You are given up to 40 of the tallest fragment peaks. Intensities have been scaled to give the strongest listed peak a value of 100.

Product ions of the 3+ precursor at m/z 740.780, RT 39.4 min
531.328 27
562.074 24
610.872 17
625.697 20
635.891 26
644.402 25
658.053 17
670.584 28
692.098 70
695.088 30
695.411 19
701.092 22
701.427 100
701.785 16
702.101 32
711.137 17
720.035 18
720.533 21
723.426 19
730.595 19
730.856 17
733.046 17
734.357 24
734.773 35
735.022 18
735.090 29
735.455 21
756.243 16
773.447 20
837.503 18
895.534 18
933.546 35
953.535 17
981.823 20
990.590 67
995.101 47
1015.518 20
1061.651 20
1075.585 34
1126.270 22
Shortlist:
- QIPRILGPGLNKAGKFPSLLT, 0.60
Neutral mass: 2219.318 Da
Labelled peaks: 531.33 (y10^2), 635.89 (b12-NH3^2), 644.40 (b12^2), 734.77 (p-H2O^3), 735.09 (p-NH3^3), 837.50 (b16-NH3^2), 933.55 (y9), 1061.65 (y10)

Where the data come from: This one is from Mus musculus. Conditions of this sample: material: liver; extract: endogenous peptide extract. No enzymatic digestion preceded the measurement of these peptides. Which instrument? timsTOF HT.